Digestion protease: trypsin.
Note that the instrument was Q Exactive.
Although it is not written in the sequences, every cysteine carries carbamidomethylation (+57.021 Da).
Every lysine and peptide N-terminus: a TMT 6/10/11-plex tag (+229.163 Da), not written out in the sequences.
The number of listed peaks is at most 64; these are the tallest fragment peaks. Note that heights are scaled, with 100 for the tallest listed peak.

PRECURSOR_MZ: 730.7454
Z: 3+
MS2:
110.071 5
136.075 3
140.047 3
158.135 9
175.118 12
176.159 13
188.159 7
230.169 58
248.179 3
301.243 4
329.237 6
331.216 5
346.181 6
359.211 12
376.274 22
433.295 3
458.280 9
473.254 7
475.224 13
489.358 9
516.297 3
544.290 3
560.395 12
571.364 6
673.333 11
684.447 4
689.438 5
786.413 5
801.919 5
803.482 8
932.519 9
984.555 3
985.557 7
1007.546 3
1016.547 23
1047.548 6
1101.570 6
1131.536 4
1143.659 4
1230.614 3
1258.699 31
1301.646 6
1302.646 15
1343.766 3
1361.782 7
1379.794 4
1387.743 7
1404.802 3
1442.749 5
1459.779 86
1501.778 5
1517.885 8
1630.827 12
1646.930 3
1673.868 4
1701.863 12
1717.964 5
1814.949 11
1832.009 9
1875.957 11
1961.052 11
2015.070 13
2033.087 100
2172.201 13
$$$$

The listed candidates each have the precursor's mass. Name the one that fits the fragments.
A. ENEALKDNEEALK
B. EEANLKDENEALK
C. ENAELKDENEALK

C; ENAELKDENEALK. In terms of matched b and y ions, the counts are 20 for A, 20 for B and 23 for C.

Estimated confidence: 99%
Peak annotations:
230.169 → tag ion
331.216 → a1
359.211 → b1
376.274 → y1
473.254 → b2
489.358 → y2
516.297 → a3
544.290 → b3
560.395 → y3
673.333 → b4
689.438 → y4
786.413 → b5
803.482 → y5
932.519 → y6
1047.548 → y7
1258.699 → b7
1387.743 → b8
1404.802 → y8
1501.778 → b9
1517.885 → y9
1630.827 → b10
1646.930 → y10
1673.868 → a11
1701.863 → b11
1717.964 → y11
1814.949 → b12
1832.009 → y12